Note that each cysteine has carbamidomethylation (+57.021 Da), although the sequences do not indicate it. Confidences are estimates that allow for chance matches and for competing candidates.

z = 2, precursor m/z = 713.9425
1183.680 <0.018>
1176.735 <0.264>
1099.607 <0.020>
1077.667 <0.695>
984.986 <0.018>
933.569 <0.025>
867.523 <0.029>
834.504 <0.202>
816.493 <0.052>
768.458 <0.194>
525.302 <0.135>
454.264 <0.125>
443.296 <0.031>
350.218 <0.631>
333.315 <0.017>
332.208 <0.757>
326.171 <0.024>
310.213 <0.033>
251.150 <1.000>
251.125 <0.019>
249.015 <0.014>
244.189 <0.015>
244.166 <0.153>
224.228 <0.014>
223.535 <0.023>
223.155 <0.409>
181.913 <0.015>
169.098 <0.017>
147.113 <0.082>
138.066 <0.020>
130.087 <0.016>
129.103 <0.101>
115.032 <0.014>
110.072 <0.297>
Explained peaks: 147.113 = y1 +K, 244.166 = y2 +P, 443.296 = y4 +KA, 768.458 = y7 +PVE, 867.523 = y8 +V, 1077.667 = y10 +PI, 1176.735 = y11 +V, 251.150 = b2 +HL, 350.218 = b3 +V, 129.103 = y1-H2O, 130.087 = y1-NH3, 332.208 = b3-H2O, 223.155 = a2, 169.098 = internal-AP, 310.213 = internal-LVP, 326.171 = internal-PVE, 454.264 = internal-PVEK, 525.302 = internal-PVEKA, 110.072 = H immonium
Leading candidate: HLVPIVPVEKAPK, probability 0.99
Mods: none | Elemental formula: C68H115N17O16 | Monoisotopic mass: 1425.8708 Da | Matched intensity: 91% | Backbone bonds with an ion: 7 of 12 | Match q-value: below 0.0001 | Species: Nitrososphaera viennensis | Precursor neutral mass: 1425.870 Da

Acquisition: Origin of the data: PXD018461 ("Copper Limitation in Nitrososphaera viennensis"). The sample material stems from Nitrososphaera viennensis EN76. Sample details: strain: EN76; material: cells; treatment: copper limitation (TETA chelator); time: 13 days; extract: TRIzol protein extract. The digest was prepared with trypsin. The measurements were made on Q Exactive Plus. Where isotope peaks gave a fragment's charge, it was converted to its singly charged m/z.